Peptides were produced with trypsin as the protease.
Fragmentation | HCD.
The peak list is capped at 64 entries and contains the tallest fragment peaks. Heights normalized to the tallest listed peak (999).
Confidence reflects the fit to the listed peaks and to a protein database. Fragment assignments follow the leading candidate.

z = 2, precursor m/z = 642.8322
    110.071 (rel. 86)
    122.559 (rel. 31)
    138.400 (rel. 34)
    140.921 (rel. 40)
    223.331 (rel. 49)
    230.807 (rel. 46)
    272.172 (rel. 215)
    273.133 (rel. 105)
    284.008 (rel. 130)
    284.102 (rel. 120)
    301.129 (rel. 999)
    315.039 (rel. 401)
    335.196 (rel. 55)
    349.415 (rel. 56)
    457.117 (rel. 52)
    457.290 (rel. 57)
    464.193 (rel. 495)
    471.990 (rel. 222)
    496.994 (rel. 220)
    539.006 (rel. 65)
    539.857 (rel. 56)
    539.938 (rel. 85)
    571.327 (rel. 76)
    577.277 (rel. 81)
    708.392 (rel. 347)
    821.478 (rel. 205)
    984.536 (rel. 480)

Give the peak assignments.
imm H (110.071), y2 (272.172), a2 (273.133), b2 (301.129), y4 (457.290), b3 (464.193), y5 (571.327), b4 (577.277), y6 (708.392), y7 (821.478), y8 (984.536)

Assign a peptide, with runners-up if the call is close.
YHYIHNGKPR
Confidence in the match: very high, 99%
Alternative assignments: -

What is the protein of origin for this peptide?
Protein kinase C-binding protein NELL1 (NELL1, Q92832), residues 127 to 136.